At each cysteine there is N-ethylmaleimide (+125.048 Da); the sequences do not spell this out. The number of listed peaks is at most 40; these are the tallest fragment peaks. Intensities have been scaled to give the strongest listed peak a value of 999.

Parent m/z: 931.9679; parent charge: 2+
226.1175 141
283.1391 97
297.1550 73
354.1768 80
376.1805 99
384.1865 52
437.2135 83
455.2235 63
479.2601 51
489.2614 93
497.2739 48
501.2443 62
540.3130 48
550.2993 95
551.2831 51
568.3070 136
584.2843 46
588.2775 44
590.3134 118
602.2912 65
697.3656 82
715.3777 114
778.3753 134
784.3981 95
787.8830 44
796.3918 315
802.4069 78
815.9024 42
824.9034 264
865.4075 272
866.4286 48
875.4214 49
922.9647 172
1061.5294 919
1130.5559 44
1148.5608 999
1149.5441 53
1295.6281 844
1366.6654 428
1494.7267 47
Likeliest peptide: LTGPQAFSPVSGMTLNDK
Assignment confidence: secure, 99%
Mods: none | Elemental formula: C81H131N21O27S | Explained intensity: 94% | Bonds covered: 13 of 17 | Precursor neutral mass: 1861.921 Da | Residues whose order the peaks leave open: P9-V10, G12-M13, N16-K18
Peaks accounted for: 376.1805 (y3); 489.2614 (y4); 590.3134 (y5); 778.3753 (y7); 865.4075 (y8); 1061.5294 (y10); 1148.5608 (y11); 1295.6281 (y12); 1366.6654 (y13); 1494.7267 (y14); 796.3918 (y15²⁺); 824.9034 (y16²⁺); 875.4214 (y17²⁺); 497.2739 (b5); 568.3070 (b6); 715.3777 (b7); 802.4069 (b8); 1130.5559 (y11-H2O); 787.8830 (y15-NH3²⁺); 815.9024 (y16-H2O²⁺); 866.4286 (y17-H2O²⁺); 479.2601 (b5-H2O); 550.2993 (b6-H2O); 551.2831 (b6-NH3); 697.3656 (b7-H2O); 784.3981 (b8-H2O); 540.3130 (a6); 922.9647 (precursor-H2O²⁺); 226.1175 (int(PQ)); 283.1391 (int(GPQ)); 297.1550 (int(PQA)); 354.1768 (int(GPQA)); 384.1865 (int(TGPQ))

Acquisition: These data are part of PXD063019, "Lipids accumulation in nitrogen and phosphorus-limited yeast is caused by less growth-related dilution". The study covers Yarrowia lipolytica and Rhodotorula toruloides. The sample: strain: IFO0880; material: cells; method: label-free data-dependent acquisition, Orbitrap Fusion Lumos. Protein cleavage by trypsin. Peptide fragmentation: HCD.